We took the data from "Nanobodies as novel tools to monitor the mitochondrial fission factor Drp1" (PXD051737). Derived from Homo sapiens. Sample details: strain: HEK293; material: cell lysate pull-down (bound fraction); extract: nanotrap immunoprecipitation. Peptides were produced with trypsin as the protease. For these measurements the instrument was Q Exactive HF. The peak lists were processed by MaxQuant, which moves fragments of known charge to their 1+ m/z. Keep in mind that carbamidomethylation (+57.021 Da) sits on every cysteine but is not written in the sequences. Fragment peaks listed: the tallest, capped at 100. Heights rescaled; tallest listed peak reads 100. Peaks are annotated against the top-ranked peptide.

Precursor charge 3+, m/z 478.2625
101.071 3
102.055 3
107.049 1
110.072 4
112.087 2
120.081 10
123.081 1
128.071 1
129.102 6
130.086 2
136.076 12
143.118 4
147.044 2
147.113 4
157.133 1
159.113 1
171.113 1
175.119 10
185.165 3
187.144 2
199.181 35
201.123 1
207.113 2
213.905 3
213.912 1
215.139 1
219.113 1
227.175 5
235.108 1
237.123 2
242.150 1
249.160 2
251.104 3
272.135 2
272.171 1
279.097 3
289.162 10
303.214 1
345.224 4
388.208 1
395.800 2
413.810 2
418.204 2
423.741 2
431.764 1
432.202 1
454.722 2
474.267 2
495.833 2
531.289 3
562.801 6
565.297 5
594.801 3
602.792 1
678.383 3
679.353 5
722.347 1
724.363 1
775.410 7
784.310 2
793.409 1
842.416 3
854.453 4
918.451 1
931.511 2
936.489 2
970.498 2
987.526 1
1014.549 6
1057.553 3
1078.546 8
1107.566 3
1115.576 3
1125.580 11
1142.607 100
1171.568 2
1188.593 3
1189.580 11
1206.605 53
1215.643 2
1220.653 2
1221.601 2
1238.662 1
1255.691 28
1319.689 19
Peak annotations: 1142.61 is y9-CH4SO | 1206.61 is y9 | 199.18 is a2 | 1255.69 is y10-CH4SO | 1319.69 is y10 | 1189.58 is y9-NH3 | 289.16 is y2 | 120.08 is imm(F) | 175.12 is y1 | 1078.55 is y8 | 775.41 is y6 | 1014.55 is y8-CH4SO | 227.18 is b2 | 594.80 is y9-H2O²⁺ | 1188.59 is y9-H2O | 531.29 is y4 | 102.06 is imm(E) | 101.07 is imm(Q) | 112.09 is imm(R-NH3) | 931.51 is y7 | 418.20 is y3 | 272.14 is y2-NH3 | 432.20 is int QM(ox)R | 388.21 is y6²⁺
Interpretation: LIQM(ox)RPFLENR
Reliability: 99%
Alternative assignments: n/a
Precursor error: +0.0 ppm | Bond coverage: 9 of 10 | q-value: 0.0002 | Taxon: Homo sapiens | Measured neutral mass: 1431.766 Da | Order taken from the database: P6-F7